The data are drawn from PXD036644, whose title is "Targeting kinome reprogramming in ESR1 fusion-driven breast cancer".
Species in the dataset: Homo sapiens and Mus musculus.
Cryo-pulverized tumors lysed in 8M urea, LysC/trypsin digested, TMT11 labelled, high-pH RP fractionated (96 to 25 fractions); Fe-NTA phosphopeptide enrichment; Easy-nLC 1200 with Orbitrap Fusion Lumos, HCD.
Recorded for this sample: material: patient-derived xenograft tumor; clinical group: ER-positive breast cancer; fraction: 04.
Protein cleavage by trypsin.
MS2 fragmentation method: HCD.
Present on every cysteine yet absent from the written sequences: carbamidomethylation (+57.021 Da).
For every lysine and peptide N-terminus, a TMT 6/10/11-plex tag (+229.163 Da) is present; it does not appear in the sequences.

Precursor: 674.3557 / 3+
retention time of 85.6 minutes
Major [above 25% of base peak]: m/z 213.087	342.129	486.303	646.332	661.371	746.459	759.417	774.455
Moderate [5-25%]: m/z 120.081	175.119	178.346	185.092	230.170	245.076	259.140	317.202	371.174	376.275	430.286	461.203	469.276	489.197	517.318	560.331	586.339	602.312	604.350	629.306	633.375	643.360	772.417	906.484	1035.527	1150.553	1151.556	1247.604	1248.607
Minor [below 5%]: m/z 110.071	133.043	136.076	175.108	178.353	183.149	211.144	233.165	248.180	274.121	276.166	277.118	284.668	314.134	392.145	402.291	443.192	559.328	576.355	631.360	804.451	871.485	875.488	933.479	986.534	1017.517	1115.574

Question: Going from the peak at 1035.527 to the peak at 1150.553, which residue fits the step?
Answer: With a residue mass of 115.027, aspartate (D) matches the gap of 115.026.

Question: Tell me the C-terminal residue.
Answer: That is arginine (R).

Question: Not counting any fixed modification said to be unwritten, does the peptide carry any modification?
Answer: No, nothing to report.

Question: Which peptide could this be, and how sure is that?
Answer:
1. SLSSGIPDEFICPITR (confidence 99%)

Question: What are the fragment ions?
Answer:
y1	175.119
y2	276.166
y4	486.303
y5	646.332
y6	759.417
y7	906.484
y8	1035.527
y9	1150.553
y10	1247.604
b1	317.202
b2	430.286
b3	517.318
b4	604.350
b5	661.371
b6	774.455
b8	986.534
b9	1115.574
y2-NH3	259.140
y4-NH3	469.276
y5-NH3	629.306
y8-H2O	1017.517
b4-H2O	586.339
b5-H2O	643.360
a2	402.291
a4	576.355
a5	633.375
a6	746.459
internal IP-CO	183.149
internal PD-CO	185.092
internal IP	211.144
internal PD	213.087
internal DE	245.076
internal IC	274.121
internal EF	277.118
internal PDE	342.129
internal ICP	371.174
internal DEF	392.145
internal PDEF	489.197
F immonium	120.081
C(cam) immonium	133.043
tag ion	230.170
y9 isotope	1151.556
y10 isotope	1248.607

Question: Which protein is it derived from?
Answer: WD repeat, SAM and U-box domain-containing protein 1 (WDSUB1, Q8N9V3, Homo sapiens), residues 399 to 414; the same sequence is also encoded elsewhere (other genes: 1).